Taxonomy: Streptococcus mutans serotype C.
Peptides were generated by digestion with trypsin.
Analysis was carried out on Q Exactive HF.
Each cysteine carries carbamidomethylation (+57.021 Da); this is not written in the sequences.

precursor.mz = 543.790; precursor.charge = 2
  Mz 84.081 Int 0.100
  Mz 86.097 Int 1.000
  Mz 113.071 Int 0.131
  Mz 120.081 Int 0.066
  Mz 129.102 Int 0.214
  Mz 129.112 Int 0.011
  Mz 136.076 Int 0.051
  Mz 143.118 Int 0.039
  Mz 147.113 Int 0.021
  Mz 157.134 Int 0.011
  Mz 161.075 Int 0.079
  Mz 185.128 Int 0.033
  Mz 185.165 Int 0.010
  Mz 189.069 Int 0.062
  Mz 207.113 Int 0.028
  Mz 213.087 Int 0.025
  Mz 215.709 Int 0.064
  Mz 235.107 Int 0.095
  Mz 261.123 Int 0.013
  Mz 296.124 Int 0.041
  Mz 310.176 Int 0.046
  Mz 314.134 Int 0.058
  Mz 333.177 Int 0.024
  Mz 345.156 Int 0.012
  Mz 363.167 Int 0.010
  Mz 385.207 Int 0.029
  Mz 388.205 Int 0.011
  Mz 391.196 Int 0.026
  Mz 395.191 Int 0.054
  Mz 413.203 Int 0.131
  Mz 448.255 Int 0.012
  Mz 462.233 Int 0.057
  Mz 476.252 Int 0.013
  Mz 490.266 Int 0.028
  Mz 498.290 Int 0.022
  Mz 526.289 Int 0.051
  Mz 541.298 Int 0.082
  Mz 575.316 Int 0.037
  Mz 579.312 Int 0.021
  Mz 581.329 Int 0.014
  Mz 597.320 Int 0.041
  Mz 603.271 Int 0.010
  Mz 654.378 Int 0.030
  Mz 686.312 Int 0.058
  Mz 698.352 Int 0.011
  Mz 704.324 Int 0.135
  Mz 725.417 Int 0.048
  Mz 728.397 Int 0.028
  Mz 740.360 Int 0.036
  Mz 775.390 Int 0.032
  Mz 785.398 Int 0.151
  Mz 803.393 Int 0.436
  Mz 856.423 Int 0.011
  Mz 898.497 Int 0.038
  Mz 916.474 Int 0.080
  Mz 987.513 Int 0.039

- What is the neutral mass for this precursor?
  Take the m/z, subtract 1.00728, multiply what remains by 2, and you get 1085.565 Da.

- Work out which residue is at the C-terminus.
  K, lysine.

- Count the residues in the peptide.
  Residue count: 10.

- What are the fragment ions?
  y1	147.113
y2	310.176
y5	581.329
y6	728.397
y8	898.497
b2	189.069
y1-H2O	129.102
a2	161.075
GFTG internal	363.167
imm. K-NH3	84.081
imm. L/I	86.097
imm. F	120.081
imm. Y	136.076

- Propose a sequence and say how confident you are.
  GMLGFTGIYK
Chance of being right: 0.90
Competing matches: n/a

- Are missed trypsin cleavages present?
  The peptide contains none.

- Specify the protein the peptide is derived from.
  Purine nucleoside phosphorylase DeoD-type (deoD, A0AAX1K441), residues 44 to 53.

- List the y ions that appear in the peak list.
  y1, y2, y5, y6 and y8.

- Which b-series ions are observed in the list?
  b2.